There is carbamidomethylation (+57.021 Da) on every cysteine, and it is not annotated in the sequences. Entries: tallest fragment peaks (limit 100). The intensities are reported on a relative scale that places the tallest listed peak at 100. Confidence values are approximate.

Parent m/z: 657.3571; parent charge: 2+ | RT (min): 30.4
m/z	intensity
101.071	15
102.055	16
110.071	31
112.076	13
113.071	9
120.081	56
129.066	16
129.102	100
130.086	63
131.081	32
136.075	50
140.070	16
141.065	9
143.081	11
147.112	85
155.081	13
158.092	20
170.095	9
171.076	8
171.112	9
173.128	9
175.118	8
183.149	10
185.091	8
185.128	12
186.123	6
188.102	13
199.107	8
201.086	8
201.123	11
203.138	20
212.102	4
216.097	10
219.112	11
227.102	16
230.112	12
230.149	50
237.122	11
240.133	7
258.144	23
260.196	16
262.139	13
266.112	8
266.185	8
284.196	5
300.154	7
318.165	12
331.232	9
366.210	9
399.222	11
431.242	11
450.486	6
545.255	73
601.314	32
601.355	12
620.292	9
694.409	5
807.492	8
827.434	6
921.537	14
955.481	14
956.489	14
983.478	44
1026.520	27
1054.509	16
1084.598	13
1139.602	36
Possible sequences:
#1 GATYNIIVEALK and a sodium ion in place of a proton (+21.982 Da), position not fixed by the fragments - high, 90%
Taxon: Equus caballus
Fragment matches: {"101.071": "a2", "129.066": "b2", "129.102": "y1-H2O", "130.086": "y1-NH3", "136.075": "imm. Y", "147.112": "y1", "212.102": "b3-H2O", "230.112": "b3", "260.196": "y2", "331.232": "y3", "694.409": "y6", "807.492": "y7", "921.537": "y8", "955.481": "a9", "956.489": "a9 isotope", "983.478": "b9", "1026.520": "a10", "1054.509": "b10", "1084.598": "y9"}

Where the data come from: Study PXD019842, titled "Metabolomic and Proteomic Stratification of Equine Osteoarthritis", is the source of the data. Biological source: Equus caballus. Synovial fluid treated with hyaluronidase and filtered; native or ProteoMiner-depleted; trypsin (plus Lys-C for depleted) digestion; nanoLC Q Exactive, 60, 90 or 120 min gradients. Recorded for this sample: material: synovial fluid; extract: ProteoMiner depleted. The peptides result from digestion with trypsin. The measurements were made on Q Exactive.